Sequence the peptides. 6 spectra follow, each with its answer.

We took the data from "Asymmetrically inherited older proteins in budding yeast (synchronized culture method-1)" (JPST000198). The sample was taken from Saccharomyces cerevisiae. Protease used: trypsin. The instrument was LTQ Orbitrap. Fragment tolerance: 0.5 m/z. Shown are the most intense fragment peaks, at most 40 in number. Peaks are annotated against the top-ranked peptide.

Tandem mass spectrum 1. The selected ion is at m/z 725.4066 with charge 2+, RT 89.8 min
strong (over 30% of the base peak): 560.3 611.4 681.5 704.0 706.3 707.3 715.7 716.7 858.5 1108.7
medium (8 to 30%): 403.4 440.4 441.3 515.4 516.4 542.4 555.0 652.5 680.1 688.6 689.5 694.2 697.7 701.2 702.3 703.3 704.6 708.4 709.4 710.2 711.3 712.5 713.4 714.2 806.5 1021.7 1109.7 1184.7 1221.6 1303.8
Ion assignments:
ion	m/z
y3 +HLK[+6.0201]	403.4
y7	858.5
y8 +Y	1021.7
y9 +S	1108.7
y9++	555.0
y10 +I	1221.6
b6	706.3
b10	1184.7
y10++ or y5-H2O	611.4
prec-H2O++	716.7
y9 M+1	1109.7
Interpretation: DIISYNDIIHLK[+6.0201] (confidence 99%)

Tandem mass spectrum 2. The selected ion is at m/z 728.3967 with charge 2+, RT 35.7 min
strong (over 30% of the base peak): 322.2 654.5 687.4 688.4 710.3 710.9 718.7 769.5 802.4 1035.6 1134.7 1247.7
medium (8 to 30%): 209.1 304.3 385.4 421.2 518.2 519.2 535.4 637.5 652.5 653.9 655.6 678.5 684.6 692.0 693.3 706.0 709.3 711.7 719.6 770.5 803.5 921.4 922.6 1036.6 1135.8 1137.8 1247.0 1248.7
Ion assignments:
ion	m/z
y7	693.3
y9 +LD	921.4
y10 +N	1035.6
y11 +V	1134.7
y12 +I	1247.7
b2 +AH	209.1
b3 +I	322.2
b4 +V	421.2
b5 +N	535.4
b13++	652.5
b3-H2O	304.3
b5-NH3 or y10++	518.2
y10 M+1	1036.6
y11 M+1	1135.8
y12 M+1	1248.7
Interpretation: AHIVNLDPAAEATK[+6.0201] (confidence 90%)

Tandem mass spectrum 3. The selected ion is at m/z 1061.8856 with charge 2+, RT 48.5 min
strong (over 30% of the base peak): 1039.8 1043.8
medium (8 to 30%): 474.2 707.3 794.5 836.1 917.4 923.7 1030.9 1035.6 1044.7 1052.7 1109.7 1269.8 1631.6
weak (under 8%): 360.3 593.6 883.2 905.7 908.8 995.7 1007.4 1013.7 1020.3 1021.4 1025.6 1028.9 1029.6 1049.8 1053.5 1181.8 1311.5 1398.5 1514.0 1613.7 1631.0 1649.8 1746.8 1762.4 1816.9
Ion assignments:
ion	m/z
y5	593.6
y7 +SN	794.5
y8 +E	923.7
y9 +E	1052.7
y10 +G	1109.7
y11 +C[+57.0215]	1269.8
y13 +DE	1514.0
y15++ +C[+57.0215]C[+57.0215]	917.4
y8-H2O	905.7
y9-NH3	1035.6
y15-NH3	1816.9
b5-H2O	707.3
b6-H2O	836.1
b10-H2O	1311.5
b11-H2O	1398.5
Interpretation: EC[+57.0215]C[+57.0215]C[+57.0215]DEC[+57.0215]GEESNLNANR[+6.0201] (confidence 99%)

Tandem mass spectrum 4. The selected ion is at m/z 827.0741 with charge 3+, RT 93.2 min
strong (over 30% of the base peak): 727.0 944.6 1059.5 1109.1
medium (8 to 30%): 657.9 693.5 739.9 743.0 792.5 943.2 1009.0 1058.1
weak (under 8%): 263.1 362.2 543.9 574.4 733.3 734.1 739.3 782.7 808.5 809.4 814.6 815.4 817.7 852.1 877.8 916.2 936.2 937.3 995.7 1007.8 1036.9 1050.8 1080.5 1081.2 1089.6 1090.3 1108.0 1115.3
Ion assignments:
ion	m/z
y17++	852.1
y18++ +Q	916.2
y19++ +G	944.6
y20++ +E	1009.0
y21++ +T	1059.5
y22++ +V	1109.1
y22+++	739.9
b3 +DFV	362.2
b5-H2O	574.4
Interpretation: DFVTEGQLVVADIHSDGSVGDGQK[+6.0201] (confidence 90%)

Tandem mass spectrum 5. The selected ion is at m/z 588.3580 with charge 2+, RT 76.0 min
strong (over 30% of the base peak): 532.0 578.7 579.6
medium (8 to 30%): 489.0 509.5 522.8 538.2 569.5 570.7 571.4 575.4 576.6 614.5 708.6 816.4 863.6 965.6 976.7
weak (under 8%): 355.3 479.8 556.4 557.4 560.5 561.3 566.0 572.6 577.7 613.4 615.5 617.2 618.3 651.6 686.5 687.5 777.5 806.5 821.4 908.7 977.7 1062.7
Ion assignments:
ion	m/z
y6	651.6
y7 +G	708.6
y9 +SI	908.7
y10 +G	965.6
y11 +P	1062.7
y11++	532.0
b4	355.3
y11-H2O++	522.8
prec-H2O++	579.6
Interpretation: IPGSIGSINALK[+6.0201] (confidence 99%)

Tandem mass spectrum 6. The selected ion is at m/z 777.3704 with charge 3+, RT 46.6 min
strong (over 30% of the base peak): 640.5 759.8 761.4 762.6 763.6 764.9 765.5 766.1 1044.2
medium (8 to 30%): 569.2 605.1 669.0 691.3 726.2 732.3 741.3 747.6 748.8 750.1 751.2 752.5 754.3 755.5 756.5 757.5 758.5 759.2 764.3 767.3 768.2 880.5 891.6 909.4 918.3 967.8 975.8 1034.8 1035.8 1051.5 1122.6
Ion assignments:
ion	m/z
y8	880.5
y10 +GN	1051.5
y11 +A	1122.6
y18++	918.3
y19++ +V	967.8
y20+++ +H	691.3
b11++	569.2
b12++ +A	605.1
b13++ +A	640.5
b14++ +G	669.0
b15++ +N	726.2
b18++ +TDD	891.6
Interpretation: STAHVSSTHNDAAGNTDDSVLPK[+6.0201] (confidence 90%)